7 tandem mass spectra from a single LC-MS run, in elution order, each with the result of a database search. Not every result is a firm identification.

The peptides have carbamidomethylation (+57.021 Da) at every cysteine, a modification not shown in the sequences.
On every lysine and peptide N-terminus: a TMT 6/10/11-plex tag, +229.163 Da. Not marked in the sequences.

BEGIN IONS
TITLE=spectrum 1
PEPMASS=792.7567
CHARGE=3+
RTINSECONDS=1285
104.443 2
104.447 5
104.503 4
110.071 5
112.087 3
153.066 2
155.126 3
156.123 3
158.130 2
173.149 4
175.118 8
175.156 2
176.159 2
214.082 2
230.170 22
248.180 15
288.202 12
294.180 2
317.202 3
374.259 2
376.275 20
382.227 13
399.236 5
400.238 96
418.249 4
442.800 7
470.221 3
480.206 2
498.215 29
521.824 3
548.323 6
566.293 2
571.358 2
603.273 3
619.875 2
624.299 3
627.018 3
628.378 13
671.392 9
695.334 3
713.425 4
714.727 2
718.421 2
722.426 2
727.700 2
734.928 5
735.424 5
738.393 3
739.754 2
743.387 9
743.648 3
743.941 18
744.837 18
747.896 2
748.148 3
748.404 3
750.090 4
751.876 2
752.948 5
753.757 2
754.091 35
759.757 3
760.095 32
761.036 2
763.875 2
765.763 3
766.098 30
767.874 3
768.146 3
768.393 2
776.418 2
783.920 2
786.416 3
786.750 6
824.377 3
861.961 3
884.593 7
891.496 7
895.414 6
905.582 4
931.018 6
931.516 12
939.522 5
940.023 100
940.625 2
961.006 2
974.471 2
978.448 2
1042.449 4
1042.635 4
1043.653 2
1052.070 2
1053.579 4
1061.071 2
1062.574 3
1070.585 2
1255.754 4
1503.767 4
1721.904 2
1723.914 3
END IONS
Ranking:
1. ST[Phospho]PPVTNDNVHKGDK - 98%
Mods: phosphorylation on T2
Error: +1.2 ppm
Intensity explained: 52%
Measured neutral mass: 2375.248 Da
Annotation:
110.071  imm. H
230.170  tag ion
294.180  internal PPV
317.202  b1
376.275  y1
400.238  b2-H3PO4
470.221  a2
480.206  b2-H2O
498.215  b2
521.824  y5++
548.323  y3
571.358  y6++
624.299  internal PPVTND
627.018  y13+++
628.378  y7++
760.095  parent-H3PO4+++
786.750  parent-H2O+++
891.496  y12++
905.582  y4
931.018  y13-H2O++
931.516  y13-NH3++
940.023  y13++
1042.635  y5
1255.754  y7

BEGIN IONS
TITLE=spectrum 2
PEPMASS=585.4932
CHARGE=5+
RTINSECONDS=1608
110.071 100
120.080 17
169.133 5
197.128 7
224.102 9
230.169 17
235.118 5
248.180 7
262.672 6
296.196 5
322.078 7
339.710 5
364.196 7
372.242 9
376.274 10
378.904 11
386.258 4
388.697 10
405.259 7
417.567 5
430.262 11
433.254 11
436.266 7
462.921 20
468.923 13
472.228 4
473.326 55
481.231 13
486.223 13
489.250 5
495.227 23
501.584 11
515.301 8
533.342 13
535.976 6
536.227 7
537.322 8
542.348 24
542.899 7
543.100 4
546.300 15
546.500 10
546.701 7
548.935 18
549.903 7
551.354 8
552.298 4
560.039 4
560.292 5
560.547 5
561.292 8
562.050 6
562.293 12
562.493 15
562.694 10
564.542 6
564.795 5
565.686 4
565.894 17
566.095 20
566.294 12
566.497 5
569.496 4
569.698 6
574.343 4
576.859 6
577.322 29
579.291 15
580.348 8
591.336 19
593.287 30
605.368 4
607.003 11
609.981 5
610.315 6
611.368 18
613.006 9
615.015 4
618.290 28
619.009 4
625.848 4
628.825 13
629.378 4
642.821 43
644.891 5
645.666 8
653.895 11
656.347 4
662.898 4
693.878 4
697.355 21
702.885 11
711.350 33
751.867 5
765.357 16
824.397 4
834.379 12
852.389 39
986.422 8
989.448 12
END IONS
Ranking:
1. DSGEFSHPVVHPGS[Phospho]PKSS[Phospho]PK - 90%
2. DSGEFSHPVVHPGS[Phospho]PKS[Phospho]SPK - 10%
Positional isomers that this scan does not fully resolve.
Mods: phosphorylation on S14 and phosphorylation on S18
Error: +0.3 ppm
Intensity explained: 53%
Measured neutral mass: 2922.430 Da
Annotation for the first candidate:
110.071  imm. H
120.080  imm. F
169.133  internal PV-CO
197.128  internal PV
230.169  tag ion
235.118  internal HP
296.196  internal PVV
322.078  internal PGS[Phospho]
376.274  y1
433.254  internal HPVV
473.326  y2
486.223  b7-H2O++
489.250  b3
495.227  b7++
501.584  y9+++
542.348  y3-H3PO4
565.894  parent-H3PO4^5
566.095  parent-H3PO4^5 M+1
566.294  parent-H3PO4^5 M+2
566.497  parent-H3PO4^5 M+3
591.336  y6++
593.287  b9++
618.290  b4
625.848  y7-H3PO4++
629.378  y4-H3PO4
642.821  b10++
645.666  y13+++
702.885  y9-H3PO4++
711.350  b11++
751.867  y9++
765.357  b5
824.397  a6
834.379  b6-H2O
852.389  b6
989.448  b7

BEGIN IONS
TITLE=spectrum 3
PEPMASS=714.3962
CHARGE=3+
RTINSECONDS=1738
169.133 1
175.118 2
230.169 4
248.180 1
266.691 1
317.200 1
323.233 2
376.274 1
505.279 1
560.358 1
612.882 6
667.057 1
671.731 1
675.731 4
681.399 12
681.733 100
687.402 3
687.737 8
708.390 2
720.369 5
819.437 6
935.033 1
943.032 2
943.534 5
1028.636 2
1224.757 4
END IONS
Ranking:
1. SSTSQVPVSQVS[Phospho]IKR - 60%
2. SSTSQVPVS[Phospho]QVSIKR - 40%
Positional isomers that this scan does not fully resolve.
Measured neutral mass: 2140.167 Da
Annotation for the first candidate:
175.118  y1
230.169  tag ion
266.691  y2++
317.200  b1
323.233  y3++
505.279  b3
612.882  y9-H3PO4++
681.733  parent-H3PO4+++
708.390  parent-H2O+++
720.369  b5
819.437  b6
935.033  b14-H3PO4++
1028.636  y7-H3PO4
1224.757  y9-H3PO4

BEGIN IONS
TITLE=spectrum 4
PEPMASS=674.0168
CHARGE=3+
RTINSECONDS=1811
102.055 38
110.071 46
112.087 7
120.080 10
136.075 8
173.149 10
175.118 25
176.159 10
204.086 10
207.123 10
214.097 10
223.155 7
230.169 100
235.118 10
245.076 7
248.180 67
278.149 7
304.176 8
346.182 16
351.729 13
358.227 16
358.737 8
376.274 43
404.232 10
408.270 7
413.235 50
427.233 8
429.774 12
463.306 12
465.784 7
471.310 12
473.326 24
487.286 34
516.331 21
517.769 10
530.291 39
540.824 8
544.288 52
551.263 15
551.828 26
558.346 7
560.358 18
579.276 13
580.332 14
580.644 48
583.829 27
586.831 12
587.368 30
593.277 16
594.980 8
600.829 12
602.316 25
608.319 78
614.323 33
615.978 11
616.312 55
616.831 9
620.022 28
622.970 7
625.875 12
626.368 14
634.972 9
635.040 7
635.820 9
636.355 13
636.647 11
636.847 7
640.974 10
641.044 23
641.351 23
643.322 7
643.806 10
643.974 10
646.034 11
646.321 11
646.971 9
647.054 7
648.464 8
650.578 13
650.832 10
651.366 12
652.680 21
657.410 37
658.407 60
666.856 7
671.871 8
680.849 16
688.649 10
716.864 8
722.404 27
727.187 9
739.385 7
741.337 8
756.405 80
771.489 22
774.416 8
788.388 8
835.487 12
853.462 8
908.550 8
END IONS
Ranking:
1. QISDT[Phospho]PPHIAAGM[Oxidation]K - 95%
Mods: phosphorylation on T5 and oxidation on M13
Error: +1.0 ppm
Intensity explained: 37%
Measured neutral mass: 2019.029 Da
Annotation:
110.071  imm. H
230.169  tag ion
358.227  b1
376.274  y1
471.310  b2
516.331  y3-CH4SO
544.288  b8-H3PO4++
551.828  y9-CH4SO++
558.346  b3
580.332  y3
583.829  y9++
587.368  y4-CH4SO
593.277  b8++
600.829  b9-H3PO4++
641.351  parent-H3PO4+++
651.366  y4
652.680  parent-CH4SO+++
658.407  y5-CH4SO
671.871  b11-H3PO4++
722.404  y5
756.405  b5-H3PO4
771.489  y6-CH4SO
835.487  y6
853.462  b6-H3PO4
908.550  y7-CH4SO

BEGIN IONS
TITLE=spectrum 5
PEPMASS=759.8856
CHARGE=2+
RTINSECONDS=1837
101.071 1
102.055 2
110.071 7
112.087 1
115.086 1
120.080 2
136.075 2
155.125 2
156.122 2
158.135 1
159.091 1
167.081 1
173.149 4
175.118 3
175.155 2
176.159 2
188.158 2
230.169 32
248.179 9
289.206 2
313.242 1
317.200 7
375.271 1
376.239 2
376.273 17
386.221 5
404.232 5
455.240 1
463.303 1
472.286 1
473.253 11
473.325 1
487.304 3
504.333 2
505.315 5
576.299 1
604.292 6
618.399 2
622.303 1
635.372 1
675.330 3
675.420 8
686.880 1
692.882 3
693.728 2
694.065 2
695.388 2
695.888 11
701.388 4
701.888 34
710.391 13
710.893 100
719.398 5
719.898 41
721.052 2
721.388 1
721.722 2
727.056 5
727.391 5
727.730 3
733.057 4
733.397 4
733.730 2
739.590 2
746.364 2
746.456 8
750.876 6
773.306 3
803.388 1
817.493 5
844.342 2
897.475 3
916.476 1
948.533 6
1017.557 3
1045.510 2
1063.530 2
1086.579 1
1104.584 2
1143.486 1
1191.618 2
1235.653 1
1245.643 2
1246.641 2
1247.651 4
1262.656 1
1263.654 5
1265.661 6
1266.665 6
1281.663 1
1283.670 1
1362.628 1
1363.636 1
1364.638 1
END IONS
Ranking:
1. SSS[Phospho]MAAGLEK - 95%
Mods: phosphorylation on S3
Error: +0.0 ppm
Intensity explained: 51%
Measured neutral mass: 1517.757 Da
Annotation:
102.055  imm. E
230.169  tag ion
289.206  a1
317.200  b1
376.239  a2
376.273  y1
386.221  b2-H2O
404.232  b2
473.253  b3-H3PO4
487.304  y2-H2O
505.315  y2
604.292  b4-H3PO4
618.399  y3
675.330  b5-H3PO4
675.420  y4
710.893  parent-H3PO4++
746.364  b6-H3PO4
746.456  y5
750.876  parent-H2O++
773.306  b5
803.388  b7-H3PO4
817.493  y6
844.342  b6
916.476  b8-H3PO4
948.533  y7
1017.557  y8-H3PO4
1045.510  b9-H3PO4
1104.584  y9-H3PO4
1143.486  b9

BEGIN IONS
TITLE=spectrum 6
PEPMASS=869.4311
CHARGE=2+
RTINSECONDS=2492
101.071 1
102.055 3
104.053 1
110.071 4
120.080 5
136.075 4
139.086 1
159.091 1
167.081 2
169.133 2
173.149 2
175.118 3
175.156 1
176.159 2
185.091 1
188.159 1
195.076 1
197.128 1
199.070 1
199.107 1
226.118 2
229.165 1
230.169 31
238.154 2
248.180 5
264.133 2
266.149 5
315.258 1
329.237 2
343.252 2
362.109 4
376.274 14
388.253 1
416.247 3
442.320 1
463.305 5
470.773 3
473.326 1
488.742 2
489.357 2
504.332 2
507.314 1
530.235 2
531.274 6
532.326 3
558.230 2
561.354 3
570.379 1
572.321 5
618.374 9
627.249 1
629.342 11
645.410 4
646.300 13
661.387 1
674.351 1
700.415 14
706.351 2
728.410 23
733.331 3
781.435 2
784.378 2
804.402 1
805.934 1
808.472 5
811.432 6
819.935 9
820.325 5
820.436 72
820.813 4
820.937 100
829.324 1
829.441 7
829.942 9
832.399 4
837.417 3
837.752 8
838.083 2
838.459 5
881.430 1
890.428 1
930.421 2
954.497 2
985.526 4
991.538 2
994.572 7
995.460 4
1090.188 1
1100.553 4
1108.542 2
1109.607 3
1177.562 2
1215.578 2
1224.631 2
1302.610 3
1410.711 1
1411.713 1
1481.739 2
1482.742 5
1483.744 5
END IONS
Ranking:
1. WDDSVYLS[Phospho]SK - 98%
Mods: phosphorylation on S8
Error: +2.8 ppm
Intensity explained: 54%
Measured neutral mass: 1736.848 Da
Annotation:
136.075  imm. Y
159.091  imm. W
230.169  tag ion
376.274  y1
388.253  a1
416.247  b1
463.305  y2
531.274  b2
532.326  y3-H3PO4
645.410  y4-H3PO4
646.300  b3
733.331  b4
804.402  a5
808.472  y5-H3PO4
820.436  parent-H3PO4++
820.937  parent-H3PO4++ M+1
832.399  b5
994.572  y7-H3PO4
995.460  b6
1108.542  b7
1109.607  y8-H3PO4
1177.562  b8-H3PO4
1224.631  y9-H3PO4

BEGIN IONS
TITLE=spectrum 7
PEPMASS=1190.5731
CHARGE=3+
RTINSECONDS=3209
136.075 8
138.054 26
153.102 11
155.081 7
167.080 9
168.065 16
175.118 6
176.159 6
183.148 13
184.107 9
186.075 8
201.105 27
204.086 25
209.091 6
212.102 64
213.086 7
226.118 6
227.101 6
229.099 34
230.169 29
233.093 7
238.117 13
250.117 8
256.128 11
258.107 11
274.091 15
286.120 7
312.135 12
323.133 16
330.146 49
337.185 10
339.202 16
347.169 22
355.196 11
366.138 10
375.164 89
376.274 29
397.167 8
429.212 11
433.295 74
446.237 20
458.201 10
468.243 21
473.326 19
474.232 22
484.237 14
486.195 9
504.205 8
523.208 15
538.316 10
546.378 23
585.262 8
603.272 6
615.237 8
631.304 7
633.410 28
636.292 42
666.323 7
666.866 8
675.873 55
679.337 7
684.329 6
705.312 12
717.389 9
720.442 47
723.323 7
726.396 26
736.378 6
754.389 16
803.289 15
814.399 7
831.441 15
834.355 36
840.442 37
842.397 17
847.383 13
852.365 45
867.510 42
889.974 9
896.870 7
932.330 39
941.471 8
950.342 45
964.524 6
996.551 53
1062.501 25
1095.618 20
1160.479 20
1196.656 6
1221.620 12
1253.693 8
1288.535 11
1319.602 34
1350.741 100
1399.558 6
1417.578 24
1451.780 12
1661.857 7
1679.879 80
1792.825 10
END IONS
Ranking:
1. S[Phospho]GS[Phospho]LSEPIQEPNYVPMTPGTVEFSSLGK - 99%
Mods: phosphorylation on S1 and phosphorylation on S3
Error: +3.3 ppm
Intensity explained: 77%
Measured neutral mass: 3568.697 Da
Annotation:
136.075  imm. Y
155.081  internal PG
184.107  internal PN-CO
201.105  internal PM-CO
209.091  internal EP-H2O
212.102  internal PN
227.101  internal EP
229.099  internal PM
230.169  tag ion
233.093  internal MT
238.117  internal TPG-H2O
256.128  internal TPG
258.107  internal QE
312.135  internal PMT-H2O
330.146  internal PMT
339.202  internal PIQ
355.196  internal PGTV
375.164  internal PNY
376.274  y1
397.167  b1
429.212  internal VPMT
433.295  y2
468.243  internal EPIQ
474.232  internal PNYV
484.237  internal PGTVE
504.205  internal EPNY
523.208  b3-H3PO4
546.378  y3
585.262  internal PMTPGT
631.304  internal PGTVEF
633.410  y4
636.292  b4-H3PO4
666.866  y11-H2O++
675.873  y11++
679.337  internal PIQEPN
717.389  y12-H2O++
720.442  y5
723.323  b5-H3PO4
726.396  y12++
803.289  b5-H2O
831.441  y14-H2O++
840.442  y14++
852.365  b6-H3PO4
867.510  y6
889.974  y15++
932.330  b6-H2O
950.342  b6
996.551  y7
1062.501  b8-H3PO4
1095.618  y8
1160.479  b8
1196.656  y9
1253.693  y10
1288.535  b9
1319.602  b10-H3PO4
1350.741  y11
1399.558  b10-H2O
1417.578  b10
1451.780  y12
1661.857  y14-H2O
1679.879  y14
1792.825  b14-H3PO4

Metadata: Sample source (organism): Danio rerio. Proteolysis was carried out with trypsin. Which instrument and fragmentation? Q Exactive Plus and HCD.